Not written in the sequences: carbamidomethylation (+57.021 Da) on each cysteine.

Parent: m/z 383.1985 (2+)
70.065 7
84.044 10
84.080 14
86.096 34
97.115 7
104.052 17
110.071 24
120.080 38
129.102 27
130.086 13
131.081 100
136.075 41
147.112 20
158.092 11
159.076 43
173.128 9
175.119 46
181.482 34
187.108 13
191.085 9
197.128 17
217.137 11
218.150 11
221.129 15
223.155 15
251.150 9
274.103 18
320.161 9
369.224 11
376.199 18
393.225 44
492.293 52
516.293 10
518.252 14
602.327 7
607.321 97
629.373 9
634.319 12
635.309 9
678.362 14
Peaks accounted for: y1 +R at 175.119; y3 +FA at 393.225; y4 +V at 492.293; y5 +D at 607.321; y6 +A at 678.362; b2 +SA at 159.076; b3 +D at 274.103; y1-NH3 at 158.092; y3-NH3 at 376.199; a2 at 131.081; Imm-F at 120.080
Top hit: SADVFAR
Match confidence: 99%
Other contenders: -
Modifications: none; Calculated mass: 764.3817 Da; Precursor error: +1.0 ppm; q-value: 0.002; Protein: Methionine--tRNA ligase, cytoplasmic (MARS1, P56192); Location: 290-296; Organism: Homo sapiens

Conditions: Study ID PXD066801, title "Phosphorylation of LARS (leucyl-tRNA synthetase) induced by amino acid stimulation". Sample origin: Homo sapiens. Recorded for this sample: strain: HEK293T; material: cells; genotype: overexpression of FLAG-tagged LARS; extract: anti-FLAG affinity purification, in-gel digest of LARS band. The protease here was trypsin. The data come from Orbitrap Eclipse.